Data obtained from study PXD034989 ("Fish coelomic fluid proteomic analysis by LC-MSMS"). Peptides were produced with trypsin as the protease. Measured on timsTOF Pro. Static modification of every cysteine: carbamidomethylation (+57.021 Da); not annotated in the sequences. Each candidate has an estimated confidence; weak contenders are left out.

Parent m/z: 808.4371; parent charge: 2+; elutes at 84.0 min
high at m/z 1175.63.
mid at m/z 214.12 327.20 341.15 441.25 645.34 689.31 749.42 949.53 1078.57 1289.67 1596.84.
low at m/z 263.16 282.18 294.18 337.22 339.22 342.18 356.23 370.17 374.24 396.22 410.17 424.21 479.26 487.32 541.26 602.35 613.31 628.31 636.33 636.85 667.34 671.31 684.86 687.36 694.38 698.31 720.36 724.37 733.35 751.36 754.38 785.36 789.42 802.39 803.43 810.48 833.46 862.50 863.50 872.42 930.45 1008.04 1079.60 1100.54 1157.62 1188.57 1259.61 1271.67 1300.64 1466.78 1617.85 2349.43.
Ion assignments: 374.24 y3, 487.32 y4, 602.35 y5, 749.42 y6, 862.50 y7, 949.53 y8, 1078.57 y9, 1175.63 y10, 1289.67 y11, 645.34 y11++, 214.12 b2, 327.20 b3, 441.25 b4, 667.34 b6, 754.38 b7, 1157.62 y10-H2O, 1271.67 y11-H2O, 636.33 y11-H2O++, 424.21 b4-NH3, 341.15 int. NPE, 342.18 int. NIN, 689.31 int. PESIFD
Candidates, best first:
#1 VNINPESIFDIQVK, probability 99%
PTMs: none
Formula: C73H118N18O23
Bond coverage: 10 of 13
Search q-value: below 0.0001
Stretches of unproven order: V1-N2, Q12-K14